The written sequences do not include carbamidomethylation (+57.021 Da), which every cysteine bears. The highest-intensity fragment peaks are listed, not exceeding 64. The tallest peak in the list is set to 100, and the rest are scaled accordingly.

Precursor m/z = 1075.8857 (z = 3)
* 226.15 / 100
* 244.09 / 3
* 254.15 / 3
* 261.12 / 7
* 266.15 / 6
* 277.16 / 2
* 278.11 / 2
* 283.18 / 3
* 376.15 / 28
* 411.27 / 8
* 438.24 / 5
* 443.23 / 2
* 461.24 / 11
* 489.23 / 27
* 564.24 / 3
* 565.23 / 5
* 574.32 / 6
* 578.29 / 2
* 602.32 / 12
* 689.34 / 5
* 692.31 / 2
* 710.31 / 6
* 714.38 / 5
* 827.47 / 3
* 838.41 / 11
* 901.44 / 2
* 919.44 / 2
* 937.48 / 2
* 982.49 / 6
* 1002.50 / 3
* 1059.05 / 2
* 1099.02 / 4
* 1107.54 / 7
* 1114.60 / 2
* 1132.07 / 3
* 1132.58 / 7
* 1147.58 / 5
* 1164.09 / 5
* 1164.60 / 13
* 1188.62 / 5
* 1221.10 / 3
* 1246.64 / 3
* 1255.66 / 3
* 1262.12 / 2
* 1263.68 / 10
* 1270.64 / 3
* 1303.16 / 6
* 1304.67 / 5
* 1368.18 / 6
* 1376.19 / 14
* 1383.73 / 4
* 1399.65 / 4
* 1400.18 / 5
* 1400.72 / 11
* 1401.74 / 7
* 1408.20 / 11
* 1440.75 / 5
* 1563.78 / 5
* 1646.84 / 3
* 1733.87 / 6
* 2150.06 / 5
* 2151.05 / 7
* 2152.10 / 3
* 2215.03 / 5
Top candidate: GKPKPDYLISTEVSM[+15.9949]YHVRAVKQGTYNQ
Confidence: fairly high
Other contenders: nothing close
Mods: oxidation on M15; Chemical formula: C143H225N39O44S; Explained intensity: 54%; Cleavages seen: 13 of 27; Source protein: Heme-degrading monooxygenase HmoA (hmoA, O31534); Residues: 81-108; Species: Bacillus subtilis; Residues the ladder does not order: G1-P3, P5-L8, S10-M15, R19-A20, Q23-T25, N27-Q28
Interpreted peaks:
261.12	y(2)+ +NQ
710.31	y(6)+
838.41	y(7)+ +K
937.48	y(8)+ +V
1164.60	y(10)+ +RA
1263.68	y(11)+ +V
1400.72	y(12)+ +H
1563.78	y(13)+ +Y
1107.54	y(19)++
1164.09	y(20)++ +I
1408.20	y(24)++
283.18	b(3)+ +GKP
411.27	b(4)+ +K
1401.74	b(25)++
244.09	y(2)-NH3+
564.24	y(5)-H2O+
565.23	y(5)-NH3+
692.31	y(6)-H2O+
1147.58	y(10)-NH3+
1246.64	y(11)-NH3+
1383.73	y(12)-NH3+
1646.84	y(14)-CH4SO+
1733.87	y(15)-CH4SO+
2150.06	y(19)-CH4SO+
1099.02	y(19)-NH3++
1376.19	y(24)-CH4SO++
1399.65	y(24)-NH3++
266.15	b(3)-NH3+
376.15	PDY internal
438.24	PKPD internal
489.23	PDYL internal
602.32	PDYLI internal
714.38	PKPDYL internal
2151.05	y(19)-CH4SO+ isotope

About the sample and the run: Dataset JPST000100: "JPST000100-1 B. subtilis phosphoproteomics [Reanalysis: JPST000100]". Organism of origin: Bacillus subtilis. Sample conditions: extract: phosphopeptide enrichment. Proteins were digested with trypsin. The experiment used TripleTOF 5600 as its mass spectrometer.